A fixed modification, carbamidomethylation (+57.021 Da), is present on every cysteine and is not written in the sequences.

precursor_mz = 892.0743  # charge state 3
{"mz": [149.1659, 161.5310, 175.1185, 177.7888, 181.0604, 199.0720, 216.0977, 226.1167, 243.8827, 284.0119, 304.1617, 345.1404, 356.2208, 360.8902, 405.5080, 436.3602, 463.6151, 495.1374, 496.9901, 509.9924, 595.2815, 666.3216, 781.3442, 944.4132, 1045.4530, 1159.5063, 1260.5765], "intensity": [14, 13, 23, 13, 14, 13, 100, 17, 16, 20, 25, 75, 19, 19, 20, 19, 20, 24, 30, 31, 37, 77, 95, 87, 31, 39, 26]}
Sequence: SQELSGPASNGGISQTNTYDAQYER at M+1
Certainty: 90%
Molecular formula: C110H169N33O45; Calculated monoisotopic mass: 2672.1950 Da; Matched intensity: 67%; Cleavages seen: 10 of 24; Protein: Ankyrin repeat domain-containing protein 13A (ANKRD13A, Q8IZ07); Protein positions: 502-526; Measured neutral mass: 2673.201 Da (M+1 peak); Residues the ladder does not order: S1-Q2, L4-T16, Q22-Y23
What each peak is:
- y1, 175.1185
- y2, 304.1617
- y4, 595.2815
- y5, 666.3216
- y6, 781.3442
- y7, 944.4132
- y8, 1045.4530
- y9, 1159.5063
- b2, 216.0977
- b3, 345.1404
- b2-NH3, 199.0720
- internal GPA, 226.1167

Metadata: Taxon: Homo sapiens. The digesting enzyme was trypsin. Fragmentation: HCD.